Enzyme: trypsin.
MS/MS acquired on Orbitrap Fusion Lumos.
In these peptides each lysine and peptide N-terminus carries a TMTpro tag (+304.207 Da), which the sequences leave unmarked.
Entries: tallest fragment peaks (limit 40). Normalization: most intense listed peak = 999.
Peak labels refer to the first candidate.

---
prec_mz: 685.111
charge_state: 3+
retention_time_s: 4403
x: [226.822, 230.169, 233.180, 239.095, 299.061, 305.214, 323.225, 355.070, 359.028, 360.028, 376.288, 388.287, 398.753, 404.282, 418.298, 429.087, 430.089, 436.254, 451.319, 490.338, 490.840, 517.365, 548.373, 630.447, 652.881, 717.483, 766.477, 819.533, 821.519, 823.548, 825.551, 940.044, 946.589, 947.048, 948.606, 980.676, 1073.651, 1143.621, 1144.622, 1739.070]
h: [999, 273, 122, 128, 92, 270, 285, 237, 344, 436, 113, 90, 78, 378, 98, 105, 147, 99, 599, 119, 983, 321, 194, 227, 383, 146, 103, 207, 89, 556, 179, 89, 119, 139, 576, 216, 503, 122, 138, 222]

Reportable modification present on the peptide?
Nope.

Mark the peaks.
451.32 is y1, 980.68 is y3, 490.84 is y3++, 404.28 is b1, 517.37 is b2, 630.45 is b3, 717.48 is b4, 1073.65 is b7, 376.29 is a1, 305.21 is cleaved tag

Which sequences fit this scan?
{"VLLSLQDPKK": 0.99}